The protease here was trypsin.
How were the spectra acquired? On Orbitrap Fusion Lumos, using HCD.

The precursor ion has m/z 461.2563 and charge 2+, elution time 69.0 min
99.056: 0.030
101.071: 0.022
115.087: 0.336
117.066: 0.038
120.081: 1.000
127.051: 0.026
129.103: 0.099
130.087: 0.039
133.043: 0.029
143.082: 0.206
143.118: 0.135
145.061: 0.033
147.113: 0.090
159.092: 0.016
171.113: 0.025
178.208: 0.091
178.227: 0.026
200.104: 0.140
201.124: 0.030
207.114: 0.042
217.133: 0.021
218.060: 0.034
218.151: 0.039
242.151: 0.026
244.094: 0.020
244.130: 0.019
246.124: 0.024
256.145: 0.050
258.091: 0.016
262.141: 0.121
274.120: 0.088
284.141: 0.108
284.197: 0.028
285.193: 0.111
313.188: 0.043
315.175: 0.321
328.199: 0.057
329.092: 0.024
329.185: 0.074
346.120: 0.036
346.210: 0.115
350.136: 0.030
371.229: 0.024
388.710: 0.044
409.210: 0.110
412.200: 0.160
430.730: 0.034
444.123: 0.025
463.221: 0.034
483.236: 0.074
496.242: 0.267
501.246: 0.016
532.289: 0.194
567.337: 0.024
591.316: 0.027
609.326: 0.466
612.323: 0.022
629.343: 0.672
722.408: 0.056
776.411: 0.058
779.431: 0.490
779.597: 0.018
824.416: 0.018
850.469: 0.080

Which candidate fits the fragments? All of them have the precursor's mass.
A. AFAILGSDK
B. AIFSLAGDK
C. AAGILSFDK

C, sequence AAGILSFDK. A count of matched b and y ions gives 3 for A, 3 for B and 11 for C.

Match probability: 0.99
Peak labels: 147.11 y1+, 262.14 y2+, 409.21 y3+, 496.24 y4+, 609.33 y5+, 722.41 y6+, 779.43 y7+, 850.47 y8+, 143.08 b2+, 200.10 b3+, 313.19 b4+, 129.10 y1-H2O+, 130.09 y1-NH3+, 244.13 y2-H2O+, 591.32 y5-H2O+, 115.09 a2+, 285.19 a4+, 143.12 int(GI-CO), 171.11 int(GI), 201.12 int(LS), 242.15 int(AGI), 284.20 int(GIL), 350.14 int(SFD), 371.23 int(GILS), 463.22 int(LSFD), 120.08 Imm-F